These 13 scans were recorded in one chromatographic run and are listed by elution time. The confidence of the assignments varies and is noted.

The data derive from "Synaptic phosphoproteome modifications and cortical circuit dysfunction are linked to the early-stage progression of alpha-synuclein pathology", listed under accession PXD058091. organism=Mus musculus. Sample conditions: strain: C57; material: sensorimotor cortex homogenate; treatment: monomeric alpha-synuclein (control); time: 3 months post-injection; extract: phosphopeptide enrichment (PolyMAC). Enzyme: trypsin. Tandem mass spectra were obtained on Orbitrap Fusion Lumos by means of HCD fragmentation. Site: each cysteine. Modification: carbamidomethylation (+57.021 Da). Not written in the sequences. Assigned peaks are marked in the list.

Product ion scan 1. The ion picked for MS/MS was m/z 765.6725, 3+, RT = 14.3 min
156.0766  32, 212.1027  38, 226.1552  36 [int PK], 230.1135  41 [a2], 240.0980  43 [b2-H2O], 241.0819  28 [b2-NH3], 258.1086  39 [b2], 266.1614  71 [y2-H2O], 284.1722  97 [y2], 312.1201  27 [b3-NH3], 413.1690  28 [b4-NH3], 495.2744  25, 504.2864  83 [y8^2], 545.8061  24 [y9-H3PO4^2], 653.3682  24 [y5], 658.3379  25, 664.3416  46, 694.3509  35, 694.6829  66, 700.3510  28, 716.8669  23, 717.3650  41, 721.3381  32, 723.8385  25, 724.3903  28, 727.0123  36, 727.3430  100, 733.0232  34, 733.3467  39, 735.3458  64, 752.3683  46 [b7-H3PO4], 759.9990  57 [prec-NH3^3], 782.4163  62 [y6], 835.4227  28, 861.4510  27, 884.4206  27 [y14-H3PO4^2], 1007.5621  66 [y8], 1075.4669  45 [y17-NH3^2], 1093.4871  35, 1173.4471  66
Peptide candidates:
- QEATPRS[Phospho]PCT[Phospho]PKEQQLHK [highly likely, 90%]
Molecular formula: C89H149N29O36P2S
Monoisotopic mass: 2293.9916 Da
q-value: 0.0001
Protein: Microtubule-associated protein 1A (Map1a, Q9QYR6)
Residues: 1153-1170
Order not fixed by the main ion series: Q1-E2, A3-T10, P11-K12, Q14-L16, H17-K18

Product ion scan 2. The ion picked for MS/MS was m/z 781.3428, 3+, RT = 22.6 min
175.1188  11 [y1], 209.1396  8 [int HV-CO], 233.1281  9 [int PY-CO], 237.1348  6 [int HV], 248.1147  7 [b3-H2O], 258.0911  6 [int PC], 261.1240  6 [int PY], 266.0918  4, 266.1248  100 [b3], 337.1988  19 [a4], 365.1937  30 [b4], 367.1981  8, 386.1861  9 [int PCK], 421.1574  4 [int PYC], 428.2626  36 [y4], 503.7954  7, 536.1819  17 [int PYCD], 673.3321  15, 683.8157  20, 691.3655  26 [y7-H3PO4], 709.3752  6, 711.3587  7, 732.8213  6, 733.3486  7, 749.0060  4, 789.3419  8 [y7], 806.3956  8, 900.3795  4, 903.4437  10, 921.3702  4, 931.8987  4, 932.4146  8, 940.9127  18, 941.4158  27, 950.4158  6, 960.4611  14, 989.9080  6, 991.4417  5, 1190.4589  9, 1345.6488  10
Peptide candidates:
- AGHVPYCDPCKGPNGHS[Phospho]PGVR [highly likely, 85%]
Molecular formula: C95H145N32O32PS2
Monoisotopic mass: 2340.9882 Da
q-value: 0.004
Order not fixed by the main ion series: A1-H3, P5-N14, G15-S17, P18-V20

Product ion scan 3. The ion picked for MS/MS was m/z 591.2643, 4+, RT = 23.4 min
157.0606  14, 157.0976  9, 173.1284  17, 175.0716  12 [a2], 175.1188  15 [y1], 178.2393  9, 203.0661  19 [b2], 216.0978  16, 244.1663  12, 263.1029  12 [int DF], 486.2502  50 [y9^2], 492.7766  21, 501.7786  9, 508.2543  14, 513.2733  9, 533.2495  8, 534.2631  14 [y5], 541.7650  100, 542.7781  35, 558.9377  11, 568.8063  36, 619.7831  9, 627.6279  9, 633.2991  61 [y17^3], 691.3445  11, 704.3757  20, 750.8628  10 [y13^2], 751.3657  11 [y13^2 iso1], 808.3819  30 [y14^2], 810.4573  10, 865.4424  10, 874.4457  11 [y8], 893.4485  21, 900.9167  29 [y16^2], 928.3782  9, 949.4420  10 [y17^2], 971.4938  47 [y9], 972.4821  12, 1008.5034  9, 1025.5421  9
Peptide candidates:
- SDFDPGQDTYQHPPKDSSGQR [highly likely, 90%]
Molecular formula: C99H144N30O38
Monoisotopic mass: 2361.0258 Da
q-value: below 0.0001
Protein: Aconitate hydratase, mitochondrial (Aco2, Q99KI0)
Residues: 535-555
Order not fixed by the main ion series: S1-D2, F3-D4, G6-Q7, T9-H12, P14-D16, S17-Q20

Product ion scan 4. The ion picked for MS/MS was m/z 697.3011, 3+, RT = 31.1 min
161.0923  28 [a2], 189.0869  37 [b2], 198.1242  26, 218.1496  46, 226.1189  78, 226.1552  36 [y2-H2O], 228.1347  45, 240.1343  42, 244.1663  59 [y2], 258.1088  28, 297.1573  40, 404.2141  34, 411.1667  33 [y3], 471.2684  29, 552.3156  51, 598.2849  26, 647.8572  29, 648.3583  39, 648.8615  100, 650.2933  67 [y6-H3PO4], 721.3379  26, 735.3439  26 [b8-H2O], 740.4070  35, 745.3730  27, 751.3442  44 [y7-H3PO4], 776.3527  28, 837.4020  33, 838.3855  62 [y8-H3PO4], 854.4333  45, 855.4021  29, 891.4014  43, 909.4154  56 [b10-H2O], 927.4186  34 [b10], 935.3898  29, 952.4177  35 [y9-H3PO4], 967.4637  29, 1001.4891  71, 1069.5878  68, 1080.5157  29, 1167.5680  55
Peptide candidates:
- STPSHGSVSSLNSTGS[Phospho]LS[Phospho]PK [highly likely, 85%]
Molecular formula: C79H134N24O38P2
Monoisotopic mass: 2088.8766 Da
Protein: Epidermal growth factor receptor substrate 15-like 1 (Eps15l1, Q60902)
Residues: 238-257
Order not fixed by the main ion series: S1-T2, P3-S10, L11-L17, P19-K20

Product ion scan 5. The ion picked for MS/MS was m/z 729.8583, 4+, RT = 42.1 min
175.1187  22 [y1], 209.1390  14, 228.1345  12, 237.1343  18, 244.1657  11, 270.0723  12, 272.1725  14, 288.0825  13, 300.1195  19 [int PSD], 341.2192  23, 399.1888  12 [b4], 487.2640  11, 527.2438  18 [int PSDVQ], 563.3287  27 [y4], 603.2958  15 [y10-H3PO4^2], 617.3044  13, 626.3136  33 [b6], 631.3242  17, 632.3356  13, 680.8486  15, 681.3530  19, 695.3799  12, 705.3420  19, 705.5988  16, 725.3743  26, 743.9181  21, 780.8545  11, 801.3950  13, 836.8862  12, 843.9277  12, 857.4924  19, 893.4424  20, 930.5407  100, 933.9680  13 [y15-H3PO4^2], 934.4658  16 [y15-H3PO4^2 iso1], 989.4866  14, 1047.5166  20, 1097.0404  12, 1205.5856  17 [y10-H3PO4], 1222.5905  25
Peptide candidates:
- VPSDVQVVQYQELKPDHSHS[Phospho]PYKR [more likely than not, 75%]
- VPSDVQVVQYQELKPDHS[Phospho]HSPYKR [less likely, 15%]
Protein: Multiple C2 and transmembrane domain-containing protein 1 (Mctp1, E9PV86)
Residues: 922-945

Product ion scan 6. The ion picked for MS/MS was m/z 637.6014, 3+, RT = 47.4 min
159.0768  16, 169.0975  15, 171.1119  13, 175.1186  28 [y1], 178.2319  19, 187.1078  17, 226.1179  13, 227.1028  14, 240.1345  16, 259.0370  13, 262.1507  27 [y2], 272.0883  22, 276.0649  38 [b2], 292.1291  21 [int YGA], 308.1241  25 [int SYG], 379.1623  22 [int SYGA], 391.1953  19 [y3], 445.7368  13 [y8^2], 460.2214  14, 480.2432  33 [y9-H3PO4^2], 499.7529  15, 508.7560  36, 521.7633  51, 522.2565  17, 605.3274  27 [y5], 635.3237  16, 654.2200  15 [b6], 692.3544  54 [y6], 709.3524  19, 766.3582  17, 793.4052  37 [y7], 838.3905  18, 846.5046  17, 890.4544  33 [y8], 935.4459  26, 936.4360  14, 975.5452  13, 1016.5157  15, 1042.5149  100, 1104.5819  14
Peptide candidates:
- DCSYGAVTS[Phospho]PTSTLESR [highly likely, 95%]
- DCSYGAVT[Phospho]SPTSTLESR [less likely, 5%]
Molecular formula: C74H120N21O34PS
Monoisotopic mass: 1909.7765 Da
Protein: Protein TANC2 (Tanc2, A2A690)
Residues: 161-177
Order not fixed by the main ion series: D1-C2, S3-A6, V7-S9, T13-L14

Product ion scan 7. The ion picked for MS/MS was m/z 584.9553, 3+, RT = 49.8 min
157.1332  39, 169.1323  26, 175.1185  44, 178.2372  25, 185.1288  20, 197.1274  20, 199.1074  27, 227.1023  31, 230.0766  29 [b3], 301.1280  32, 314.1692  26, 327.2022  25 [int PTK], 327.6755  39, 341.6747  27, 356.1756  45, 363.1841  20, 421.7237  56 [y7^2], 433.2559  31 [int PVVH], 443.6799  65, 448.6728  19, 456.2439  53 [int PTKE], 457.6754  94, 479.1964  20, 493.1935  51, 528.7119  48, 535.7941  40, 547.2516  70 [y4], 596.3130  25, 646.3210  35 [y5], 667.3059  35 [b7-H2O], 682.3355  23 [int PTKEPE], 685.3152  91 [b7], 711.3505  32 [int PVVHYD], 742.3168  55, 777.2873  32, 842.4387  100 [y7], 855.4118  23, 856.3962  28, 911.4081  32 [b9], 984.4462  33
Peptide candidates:
- GGDPTKEPEPVVHYDI [highly likely, 90%]
Molecular formula: C78H117N19O27
Monoisotopic mass: 1751.8366 Da
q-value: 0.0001
Protein: NADH dehydrogenase [ubiquinone] 1 beta subcomplex subunit 8, mitochondrial (Ndufb8, Q9D6J5)
Residues: 171-186
Order not fixed by the main ion series: G1-D3, P4-E7, P8-E9, P10-V11, H13-I16

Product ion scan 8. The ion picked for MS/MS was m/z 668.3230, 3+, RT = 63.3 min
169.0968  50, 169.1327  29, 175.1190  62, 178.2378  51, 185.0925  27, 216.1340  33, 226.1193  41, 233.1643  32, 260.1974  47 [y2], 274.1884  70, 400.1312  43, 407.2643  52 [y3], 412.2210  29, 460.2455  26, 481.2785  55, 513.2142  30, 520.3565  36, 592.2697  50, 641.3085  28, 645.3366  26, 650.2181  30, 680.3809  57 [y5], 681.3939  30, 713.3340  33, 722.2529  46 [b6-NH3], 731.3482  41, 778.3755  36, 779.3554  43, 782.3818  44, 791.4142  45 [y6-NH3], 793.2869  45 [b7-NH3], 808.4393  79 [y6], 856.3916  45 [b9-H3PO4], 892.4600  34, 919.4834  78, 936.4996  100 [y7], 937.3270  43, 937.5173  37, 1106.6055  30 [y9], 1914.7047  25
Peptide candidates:
- QRSS[Phospho]EAASGIQQCLFLK [about even, 60%]
- QRS[Phospho]SEAASGIQQCLFLK [about even, 40%]
Protein: E3 ubiquitin-protein ligase TRIM32 (Trim32, Q8CH72)
Residues: 345-361

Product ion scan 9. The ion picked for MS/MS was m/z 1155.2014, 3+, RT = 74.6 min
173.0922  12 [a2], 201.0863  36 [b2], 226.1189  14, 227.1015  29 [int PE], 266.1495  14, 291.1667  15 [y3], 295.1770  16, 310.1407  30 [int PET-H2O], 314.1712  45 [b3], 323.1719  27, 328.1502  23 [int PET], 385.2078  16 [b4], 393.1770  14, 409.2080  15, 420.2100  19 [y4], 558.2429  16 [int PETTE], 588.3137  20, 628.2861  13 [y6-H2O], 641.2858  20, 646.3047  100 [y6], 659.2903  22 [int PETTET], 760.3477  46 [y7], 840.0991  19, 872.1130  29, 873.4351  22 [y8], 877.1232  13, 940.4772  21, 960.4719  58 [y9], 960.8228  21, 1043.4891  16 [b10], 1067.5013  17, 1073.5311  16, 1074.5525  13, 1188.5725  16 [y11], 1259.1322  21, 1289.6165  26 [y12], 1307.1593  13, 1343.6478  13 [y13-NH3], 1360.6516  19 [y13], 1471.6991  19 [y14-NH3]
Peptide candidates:
- AELAPETTETPVET[Phospho]PETVQATDLSLNPEEGSK [more likely than not, 70%]
- AELAPETTETPVETPET[Phospho]VQATDLSLNPEEGSK [less likely, 10%]
Protein: Proline-rich transmembrane protein 2 (Prrt2, E9PUL5)
Residues: 65-96

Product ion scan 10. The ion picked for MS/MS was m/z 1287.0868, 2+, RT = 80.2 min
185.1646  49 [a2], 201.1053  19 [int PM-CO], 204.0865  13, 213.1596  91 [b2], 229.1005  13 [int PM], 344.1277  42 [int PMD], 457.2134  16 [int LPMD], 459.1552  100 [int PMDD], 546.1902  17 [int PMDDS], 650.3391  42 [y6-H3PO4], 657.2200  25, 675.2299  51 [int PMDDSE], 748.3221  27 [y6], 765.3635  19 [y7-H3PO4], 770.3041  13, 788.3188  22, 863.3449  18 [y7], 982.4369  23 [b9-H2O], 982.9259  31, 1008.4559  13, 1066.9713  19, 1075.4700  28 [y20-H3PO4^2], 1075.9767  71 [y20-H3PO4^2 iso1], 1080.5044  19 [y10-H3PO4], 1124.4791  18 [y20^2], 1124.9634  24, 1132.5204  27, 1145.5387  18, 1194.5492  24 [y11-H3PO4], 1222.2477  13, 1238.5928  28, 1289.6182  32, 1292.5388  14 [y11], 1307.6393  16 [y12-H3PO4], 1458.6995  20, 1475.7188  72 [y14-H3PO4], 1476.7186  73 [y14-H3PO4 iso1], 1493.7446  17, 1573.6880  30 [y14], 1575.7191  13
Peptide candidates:
- LVLPMDDSEPALNSLDDTRHS[Phospho]PA [highly likely, 85%]
Molecular formula: C105H170N29O42PS
Monoisotopic mass: 2572.1516 Da
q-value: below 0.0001
Protein: Sodium/hydrogen exchanger 6 (Slc9a6, A1L3P4)
Residues: 680-702
Order not fixed by the main ion series: L1-V2, P4-E9, P10-L12, N13-D16, T18-A23

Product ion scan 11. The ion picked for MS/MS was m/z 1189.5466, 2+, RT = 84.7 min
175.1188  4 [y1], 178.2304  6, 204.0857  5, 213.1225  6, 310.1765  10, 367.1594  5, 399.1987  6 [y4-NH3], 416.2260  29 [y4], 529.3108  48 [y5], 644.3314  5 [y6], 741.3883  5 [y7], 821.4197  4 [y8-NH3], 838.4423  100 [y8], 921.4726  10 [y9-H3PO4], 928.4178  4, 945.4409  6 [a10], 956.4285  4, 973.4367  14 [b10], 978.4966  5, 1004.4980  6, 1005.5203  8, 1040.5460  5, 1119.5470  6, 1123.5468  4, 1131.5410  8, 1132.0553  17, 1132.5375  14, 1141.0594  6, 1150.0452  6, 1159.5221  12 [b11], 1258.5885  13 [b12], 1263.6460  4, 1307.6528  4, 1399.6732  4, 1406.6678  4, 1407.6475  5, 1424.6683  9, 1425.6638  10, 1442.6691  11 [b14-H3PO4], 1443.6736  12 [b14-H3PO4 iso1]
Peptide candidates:
- SFGSGTELGHWVTT[Phospho]PPDIPGSR [highly likely, 85%]
Molecular formula: C102H153N28O36P
Monoisotopic mass: 2377.0740 Da
Protein: Mitochondrial outer membrane protein SLC25A46 (Slc25a46, Q9CQS4)
Residues: 32-53
Order not fixed by the main ion series: S1-H10, T13-T14, P19-S21

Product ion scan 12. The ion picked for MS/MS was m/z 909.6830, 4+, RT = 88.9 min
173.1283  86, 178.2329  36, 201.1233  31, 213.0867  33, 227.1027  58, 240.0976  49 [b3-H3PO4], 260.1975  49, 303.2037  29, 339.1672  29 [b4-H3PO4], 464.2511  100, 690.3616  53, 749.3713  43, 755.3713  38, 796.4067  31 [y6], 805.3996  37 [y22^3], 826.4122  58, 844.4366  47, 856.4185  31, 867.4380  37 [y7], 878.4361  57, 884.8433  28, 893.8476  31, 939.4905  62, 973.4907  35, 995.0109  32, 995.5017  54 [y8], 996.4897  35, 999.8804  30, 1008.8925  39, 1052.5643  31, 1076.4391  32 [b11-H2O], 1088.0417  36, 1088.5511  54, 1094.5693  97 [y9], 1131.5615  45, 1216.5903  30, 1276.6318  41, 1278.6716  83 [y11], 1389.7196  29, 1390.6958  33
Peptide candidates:
- [Acetyl]-AGS[Phospho]VADSDAVVKLDDGHLNNSLGSPVQADVYFPR [about even, 40%]
- [Acetyl]-AGSVADS[Phospho]DAVVKLDDGHLNNSLGSPVQADVYFPR [less likely, 10%]
- [Acetyl]-AGSVADSDAVVKLDDGHLNNSLGS[Phospho]PVQADVYFPR [less likely, 5%]

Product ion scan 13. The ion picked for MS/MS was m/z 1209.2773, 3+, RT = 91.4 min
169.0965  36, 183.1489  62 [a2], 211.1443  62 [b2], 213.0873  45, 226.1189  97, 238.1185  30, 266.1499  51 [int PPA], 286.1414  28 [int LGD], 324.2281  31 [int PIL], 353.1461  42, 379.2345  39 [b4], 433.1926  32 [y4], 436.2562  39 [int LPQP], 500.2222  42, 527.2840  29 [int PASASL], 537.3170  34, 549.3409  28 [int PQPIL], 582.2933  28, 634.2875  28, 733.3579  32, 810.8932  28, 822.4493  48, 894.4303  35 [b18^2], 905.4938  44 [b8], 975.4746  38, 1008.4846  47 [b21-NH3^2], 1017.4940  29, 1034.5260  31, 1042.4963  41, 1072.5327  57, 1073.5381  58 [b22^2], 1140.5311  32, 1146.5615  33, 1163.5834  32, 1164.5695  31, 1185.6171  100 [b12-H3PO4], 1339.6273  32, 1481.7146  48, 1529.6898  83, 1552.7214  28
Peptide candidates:
- LPPAPCIRPGGS[Phospho]PPAAPASASLPQPILSNQGILGDE [about even, 55%]